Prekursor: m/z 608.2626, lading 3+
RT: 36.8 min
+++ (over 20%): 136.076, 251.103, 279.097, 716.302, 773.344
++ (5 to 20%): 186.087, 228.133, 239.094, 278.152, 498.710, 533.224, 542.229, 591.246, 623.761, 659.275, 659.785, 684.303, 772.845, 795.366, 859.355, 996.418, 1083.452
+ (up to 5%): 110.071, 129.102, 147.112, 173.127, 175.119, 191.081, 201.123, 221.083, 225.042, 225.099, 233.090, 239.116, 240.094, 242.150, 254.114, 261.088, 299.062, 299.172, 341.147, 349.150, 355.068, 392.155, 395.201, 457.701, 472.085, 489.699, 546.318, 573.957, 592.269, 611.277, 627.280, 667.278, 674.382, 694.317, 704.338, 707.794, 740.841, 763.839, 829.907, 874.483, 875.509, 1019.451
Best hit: DYINAYSHTM(ox)SEYGR - near certain
Modified residues: oxidation on M10 | Precursor error: +1.7 ppm | Intensity explained: 76% | Organism: Homo sapiens
Labelled peaks: 175.119 is y1; 395.201 is y3; 611.277 is y5; 859.355 is y7; 996.418 is y8; 498.710 is y8^2+; 1083.452 is y9; 542.229 is y9^2+; 623.761 is y10^2+; 659.275 is y11^2+; 716.302 is y12^2+; 772.845 is y13^2+; 279.097 is b2; 254.114 is y4-NH3^2+; 694.317 is y6-CH4SO; 795.366 is y7-CH4SO; 1019.451 is y9-CH4SO; 533.224 is y9-H2O^2+; 627.280 is y11-CH4SO^2+; 684.303 is y12-CH4SO^2+; 707.794 is y12-NH3^2+; 740.841 is y13-CH4SO^2+; 763.839 is y13-H2O^2+; 261.088 is b2-H2O; 251.103 is a2; 186.087 is int(NA); 225.099 is int(SH); 228.133 is int(IN); 239.116 is int(HT); 299.172 is int(INA); 349.150 is int(NAY); 110.071 is imm H; 136.076 is imm Y; 773.344 is y13^2+ iso1

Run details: In terms of species, the sample is from Homo sapiens. enzyme=trypsin. Dissociation method: HCD.